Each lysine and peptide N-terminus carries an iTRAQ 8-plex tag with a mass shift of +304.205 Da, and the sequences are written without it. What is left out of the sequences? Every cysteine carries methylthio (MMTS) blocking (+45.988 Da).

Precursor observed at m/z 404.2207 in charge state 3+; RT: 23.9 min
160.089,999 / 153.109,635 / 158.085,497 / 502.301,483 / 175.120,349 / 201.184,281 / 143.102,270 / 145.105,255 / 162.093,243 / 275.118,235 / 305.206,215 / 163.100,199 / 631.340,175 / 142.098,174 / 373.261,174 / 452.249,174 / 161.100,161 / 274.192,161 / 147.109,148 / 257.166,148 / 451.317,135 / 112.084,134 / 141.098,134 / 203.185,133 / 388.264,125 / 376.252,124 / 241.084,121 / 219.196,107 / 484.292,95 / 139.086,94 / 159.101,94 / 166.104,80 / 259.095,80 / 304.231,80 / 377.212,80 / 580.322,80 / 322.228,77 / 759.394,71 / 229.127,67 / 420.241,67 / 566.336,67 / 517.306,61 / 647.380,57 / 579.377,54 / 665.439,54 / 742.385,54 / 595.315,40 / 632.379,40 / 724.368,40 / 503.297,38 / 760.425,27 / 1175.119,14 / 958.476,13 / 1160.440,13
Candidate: M[Oxidation]QEEVVR (prob. 90%)
Modifications: oxidation on M1; Intensity explained: 20%; Bonds covered: 6 of 6; From protein: Plectin (PLEC, Q15149); Residues: 1534-1540; Species: Homo sapiens
Matched peaks: 175.120 (y1) | 274.192 (y2) | 373.261 (y3) | 452.249 (b1) | 484.292 (y4-H2O) | 502.301 (y4) | 631.340 (y5) | 742.385 (y6-NH3) | 759.394 (y6)

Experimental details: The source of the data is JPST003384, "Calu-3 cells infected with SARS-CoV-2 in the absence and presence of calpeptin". The analysed material came from Homo sapiens. Sample conditions: strain: Calu-3; material: cells. The digesting enzyme was trypsin. Instrument = TripleTOF 5600.